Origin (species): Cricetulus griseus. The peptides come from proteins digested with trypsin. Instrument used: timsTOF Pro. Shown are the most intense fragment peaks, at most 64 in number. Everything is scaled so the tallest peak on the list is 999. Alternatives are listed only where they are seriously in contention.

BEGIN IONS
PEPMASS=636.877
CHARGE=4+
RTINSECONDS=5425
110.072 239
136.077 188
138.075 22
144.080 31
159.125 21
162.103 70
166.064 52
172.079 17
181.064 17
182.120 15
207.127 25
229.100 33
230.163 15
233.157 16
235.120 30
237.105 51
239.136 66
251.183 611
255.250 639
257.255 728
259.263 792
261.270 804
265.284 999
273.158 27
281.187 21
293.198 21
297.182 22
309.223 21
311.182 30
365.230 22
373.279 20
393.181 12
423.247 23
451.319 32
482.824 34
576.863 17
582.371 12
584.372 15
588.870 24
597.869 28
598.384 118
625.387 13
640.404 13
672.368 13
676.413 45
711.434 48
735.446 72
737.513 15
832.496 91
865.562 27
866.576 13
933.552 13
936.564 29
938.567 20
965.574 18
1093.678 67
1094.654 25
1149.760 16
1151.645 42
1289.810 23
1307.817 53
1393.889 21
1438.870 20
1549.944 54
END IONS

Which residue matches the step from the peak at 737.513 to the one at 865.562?
The spacing of 128.049 matches glutamine (Q), whose residue mass is 128.059.

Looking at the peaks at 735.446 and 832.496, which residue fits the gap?
Subtraction gives 97.050, which matches the residue mass of proline (P) (97.053).

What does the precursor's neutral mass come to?
2543.479 Da; that is (m/z − 1.00728) times 4.

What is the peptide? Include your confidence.
(+304.21)-K(+304.21)QVETLNQYPHFK(+304.21) (confidence 0.99)

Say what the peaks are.
imm(H)	110.072
imm(Y)	136.077
y1	451.319
b3(2+)	482.824
b5-H2O(2+)	588.870
b5(2+)	597.869
y2	598.384
b7(2+)	711.434
y3	735.446
b1	737.513
y4	832.496
b2	865.562
b4	1093.678
b6-H2O	1289.810
b6	1307.817